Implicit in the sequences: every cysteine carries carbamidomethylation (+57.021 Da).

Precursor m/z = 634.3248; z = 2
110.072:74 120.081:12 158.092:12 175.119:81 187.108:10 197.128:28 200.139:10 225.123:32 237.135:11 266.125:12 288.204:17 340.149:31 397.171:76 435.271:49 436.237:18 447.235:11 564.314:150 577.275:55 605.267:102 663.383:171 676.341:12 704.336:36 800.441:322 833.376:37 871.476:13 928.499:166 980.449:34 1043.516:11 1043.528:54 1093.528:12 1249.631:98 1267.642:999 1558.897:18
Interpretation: (pyro)-QLDGAHVEFLR
Chance of being right: 99%
Modifications: cyclisation to pyroglutamate on the N-terminus | Formula: C57H86N16O17 | Bonds covered: 9 of 10 | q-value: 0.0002 | Neutral mass: 1266.635 Da | Residues the ladder does not order: Q1-L2
Fragment annotation:
110.07 → Imm-H
120.08 → Imm-F
158.09 → y1-NH3
175.12 → y1
197.13 → a2
225.12 → b2
237.14 → HV internal
266.13 → GAH internal
288.20 → y2
340.15 → b3
397.17 → b4
435.27 → y3
564.31 → y4
577.28 → a6
605.27 → b6
663.38 → y5
676.34 → a7
704.34 → b7
800.44 → y6
833.38 → b8
871.48 → y7
928.50 → y8
980.45 → b9
1043.53 → y9
1093.53 → b10
1267.64 → precursor

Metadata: The sample under study is from Arabidopsis thaliana. The sample: strain: Col-0; material: root; treatment: biotin 150 µM, 1 h; extract: streptavidin pull-down of biotinylated proteins. The peptides result from digestion with trypsin. What were the spectra measured on? Q Exactive HF. Note that fragments of known charge are reported as if singly charged.